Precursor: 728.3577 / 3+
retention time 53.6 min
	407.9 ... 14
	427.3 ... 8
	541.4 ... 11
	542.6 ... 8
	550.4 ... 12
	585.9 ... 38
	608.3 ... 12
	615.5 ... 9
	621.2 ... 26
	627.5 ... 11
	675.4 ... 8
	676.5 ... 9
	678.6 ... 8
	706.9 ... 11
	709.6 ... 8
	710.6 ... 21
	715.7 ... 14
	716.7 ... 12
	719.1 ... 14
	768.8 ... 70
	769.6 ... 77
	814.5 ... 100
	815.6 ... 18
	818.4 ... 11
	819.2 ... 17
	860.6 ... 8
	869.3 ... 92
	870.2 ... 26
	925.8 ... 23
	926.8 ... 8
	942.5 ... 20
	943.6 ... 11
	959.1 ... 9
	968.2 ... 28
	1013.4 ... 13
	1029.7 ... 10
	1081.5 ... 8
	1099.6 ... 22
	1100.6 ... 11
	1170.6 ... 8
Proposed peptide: TFSSYEDLGVAAQPQNTLNK (0.90)
PTMs: none
Calculated monoisotopic mass: 2182.0542 Da
Precursor error: -1.4 ppm
Explained intensity: 41%
Source protein: Uncharacterized protein (SAMN02745229_03708, A0A1M6EC77)
Position in protein: 207-226
Protein's organism: Butyrivibrio fibrisolvens
Observed mass: 2182.051 Da
Annotation:
| m/z | ion |
|---|---|
| 814.5 | y7 |
| 407.9 | y7 2+ |
| 942.5 | y8 |
| 1013.4 | y9 |
| 968.2 | y18 2+ |
| 1099.6 | b10 |
| 550.4 | b10 2+ |
| 1170.6 | b11 |
| 585.9 | b11 2+ |
| 959.1 | y18-H2O 2+ |
| 1081.5 | b10-H2O |
| 541.4 | b10-H2O 2+ |
| 676.5 | b13-H2O 2+ |
| 621.2 | y12 2+ or b12 2+ |
| 815.6 | y7 isotope |
| 1100.6 | b10 isotope |

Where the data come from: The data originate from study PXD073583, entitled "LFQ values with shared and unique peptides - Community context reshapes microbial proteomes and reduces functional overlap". The sample: medium: YCFA medium. Enzyme used for proteolysis: trypsin. The spectra were recorded with CID fragmentation. MS2 resolution: low (0.5 m/z tolerance).